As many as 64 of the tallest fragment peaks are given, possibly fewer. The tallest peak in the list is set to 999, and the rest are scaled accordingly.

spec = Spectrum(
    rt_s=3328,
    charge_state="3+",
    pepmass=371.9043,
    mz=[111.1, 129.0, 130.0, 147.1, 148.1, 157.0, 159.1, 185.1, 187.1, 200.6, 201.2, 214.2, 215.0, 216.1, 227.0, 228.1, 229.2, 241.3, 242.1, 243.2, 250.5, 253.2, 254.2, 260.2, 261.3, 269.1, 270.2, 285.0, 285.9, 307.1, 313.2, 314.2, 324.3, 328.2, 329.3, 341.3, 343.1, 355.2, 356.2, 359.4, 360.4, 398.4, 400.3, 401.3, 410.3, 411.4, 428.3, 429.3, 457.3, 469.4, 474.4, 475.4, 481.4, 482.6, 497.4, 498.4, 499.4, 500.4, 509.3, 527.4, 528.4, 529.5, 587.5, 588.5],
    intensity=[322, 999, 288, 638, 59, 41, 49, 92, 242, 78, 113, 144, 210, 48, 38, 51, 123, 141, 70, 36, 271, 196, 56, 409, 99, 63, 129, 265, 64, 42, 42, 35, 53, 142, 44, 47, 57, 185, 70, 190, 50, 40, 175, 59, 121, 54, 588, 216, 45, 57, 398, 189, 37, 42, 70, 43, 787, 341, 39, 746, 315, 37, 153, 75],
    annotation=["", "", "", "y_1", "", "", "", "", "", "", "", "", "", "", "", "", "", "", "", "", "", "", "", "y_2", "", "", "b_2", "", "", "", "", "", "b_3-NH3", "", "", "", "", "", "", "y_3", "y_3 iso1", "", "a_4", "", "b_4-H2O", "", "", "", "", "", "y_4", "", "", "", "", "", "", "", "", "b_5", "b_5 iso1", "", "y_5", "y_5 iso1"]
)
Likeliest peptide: LRASVLDVLK
Assignment confidence: near certain
Explained intensity: 32%; From protein: Small ribosomal subunit protein uS8 (rpsH, A0A1S1PAI5); Precursor neutral mass: 1112.691 Da; Residues the ladder does not order: L1-R2, A3-V5

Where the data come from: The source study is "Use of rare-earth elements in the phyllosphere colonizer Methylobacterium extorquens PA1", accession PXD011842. In terms of species, the sample is from Methylorubrum extorquens PA1. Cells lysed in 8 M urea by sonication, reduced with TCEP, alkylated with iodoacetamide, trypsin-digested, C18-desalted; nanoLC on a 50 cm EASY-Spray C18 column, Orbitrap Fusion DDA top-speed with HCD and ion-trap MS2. Sample conditions: strain: PA1; material: bacterial cells. Proteolytic enzyme: trypsin. Instrument used: Orbitrap Fusion. Fragmentation used: HCD. Fragments were measured at unit resolution, so match them within 0.5 m/z.